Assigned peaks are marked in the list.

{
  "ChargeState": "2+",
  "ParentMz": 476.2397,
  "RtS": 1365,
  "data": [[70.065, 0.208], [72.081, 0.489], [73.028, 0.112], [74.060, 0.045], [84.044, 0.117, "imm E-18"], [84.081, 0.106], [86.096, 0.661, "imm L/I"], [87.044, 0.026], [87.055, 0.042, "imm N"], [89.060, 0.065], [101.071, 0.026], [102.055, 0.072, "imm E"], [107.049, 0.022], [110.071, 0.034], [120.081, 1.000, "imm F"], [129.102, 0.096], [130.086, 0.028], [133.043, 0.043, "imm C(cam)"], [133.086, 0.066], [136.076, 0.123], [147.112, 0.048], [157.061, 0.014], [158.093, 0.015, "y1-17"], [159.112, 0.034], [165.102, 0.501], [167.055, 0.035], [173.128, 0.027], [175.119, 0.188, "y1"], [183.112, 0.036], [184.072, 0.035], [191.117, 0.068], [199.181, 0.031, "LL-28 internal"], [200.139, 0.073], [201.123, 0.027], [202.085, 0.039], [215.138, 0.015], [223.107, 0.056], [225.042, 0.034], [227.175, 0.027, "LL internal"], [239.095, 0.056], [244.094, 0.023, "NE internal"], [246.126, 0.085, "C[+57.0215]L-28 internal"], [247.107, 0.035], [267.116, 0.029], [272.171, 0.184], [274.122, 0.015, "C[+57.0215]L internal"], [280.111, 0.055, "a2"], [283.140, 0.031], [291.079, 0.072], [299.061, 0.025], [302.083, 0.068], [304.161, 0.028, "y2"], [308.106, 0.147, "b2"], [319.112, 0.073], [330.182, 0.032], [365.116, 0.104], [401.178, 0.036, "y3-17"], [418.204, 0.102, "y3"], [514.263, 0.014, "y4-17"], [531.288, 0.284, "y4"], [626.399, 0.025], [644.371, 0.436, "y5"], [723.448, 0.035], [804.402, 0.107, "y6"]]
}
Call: FC[+57.0215]LLNER
Match confidence: 0.99
Modified residues: carbamidomethylation on C2
Calculated mass: 950.4644 Da
Precursor error: +0.5 ppm
Matched intensity: 52%
Bond coverage: 6 of 6
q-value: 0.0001
Measured neutral mass: 950.465 Da
Stretches of unproven order: none

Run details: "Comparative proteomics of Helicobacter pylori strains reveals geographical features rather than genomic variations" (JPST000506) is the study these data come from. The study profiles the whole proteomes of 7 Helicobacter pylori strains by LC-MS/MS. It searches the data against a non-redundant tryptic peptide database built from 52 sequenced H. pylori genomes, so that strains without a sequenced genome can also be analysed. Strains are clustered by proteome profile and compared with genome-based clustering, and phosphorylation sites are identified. The protease here was trypsin.